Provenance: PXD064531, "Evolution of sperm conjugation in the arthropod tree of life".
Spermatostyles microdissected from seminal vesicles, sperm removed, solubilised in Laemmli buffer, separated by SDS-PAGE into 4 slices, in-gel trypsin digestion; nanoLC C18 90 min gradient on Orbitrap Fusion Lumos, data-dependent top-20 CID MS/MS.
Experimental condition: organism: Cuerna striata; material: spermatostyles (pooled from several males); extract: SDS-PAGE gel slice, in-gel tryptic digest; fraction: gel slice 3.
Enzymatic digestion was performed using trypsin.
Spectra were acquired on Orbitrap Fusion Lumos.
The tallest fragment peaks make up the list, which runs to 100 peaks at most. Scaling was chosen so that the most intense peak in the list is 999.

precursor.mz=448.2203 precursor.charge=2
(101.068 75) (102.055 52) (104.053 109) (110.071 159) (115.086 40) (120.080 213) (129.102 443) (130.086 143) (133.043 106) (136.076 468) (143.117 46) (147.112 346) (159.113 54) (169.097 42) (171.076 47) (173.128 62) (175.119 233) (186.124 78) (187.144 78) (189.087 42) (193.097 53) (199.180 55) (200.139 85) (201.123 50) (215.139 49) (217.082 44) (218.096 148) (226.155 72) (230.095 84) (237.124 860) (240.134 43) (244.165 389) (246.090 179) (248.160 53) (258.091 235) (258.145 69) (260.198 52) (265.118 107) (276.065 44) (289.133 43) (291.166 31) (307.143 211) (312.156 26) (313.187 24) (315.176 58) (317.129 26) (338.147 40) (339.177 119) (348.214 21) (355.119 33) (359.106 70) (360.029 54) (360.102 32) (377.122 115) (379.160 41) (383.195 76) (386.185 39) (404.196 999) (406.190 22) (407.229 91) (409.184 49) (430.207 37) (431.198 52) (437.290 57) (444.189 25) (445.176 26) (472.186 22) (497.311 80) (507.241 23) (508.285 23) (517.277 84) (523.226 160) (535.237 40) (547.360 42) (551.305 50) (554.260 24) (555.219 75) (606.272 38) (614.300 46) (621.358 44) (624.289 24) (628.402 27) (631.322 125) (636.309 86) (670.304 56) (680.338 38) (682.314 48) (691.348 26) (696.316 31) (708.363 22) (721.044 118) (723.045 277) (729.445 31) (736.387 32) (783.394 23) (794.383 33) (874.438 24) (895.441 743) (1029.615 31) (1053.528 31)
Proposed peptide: TYNIPC[Carbamidomethyl]K
Match confidence: confident
Mods: carbamidomethylation on C6
Elemental formula: C39H62N10O12S
Theoretical neutral mass: 894.4269 Da
Matched intensity: 39%
Backbone bonds with an ion: 6 of 6
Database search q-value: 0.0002
Peaks accounted for: 404.20 is y3+ | 237.12 is a2+ | 136.08 is imm Y | 129.10 is y1-H2O+ | 147.11 is y1+ | 307.14 is y2+ | 130.09 is y1-NH3+ | 631.32 is y5+ | 265.12 is b2+ | 133.04 is imm C(cam) | 517.28 is y4+ | 614.30 is y5-NH3+ | 289.13 is y2-H2O+ | 379.16 is b3+ | 386.19 is y3-H2O+ | 794.38 is y6+
Probable second peptide in the scan: GC[Carbamidomethyl]HVIGIAGSDEK (3+, m/z 448.22): 355.12 is b3+ | 535.24 is y5+ | 606.27 is y6+ | 624.29 is b6+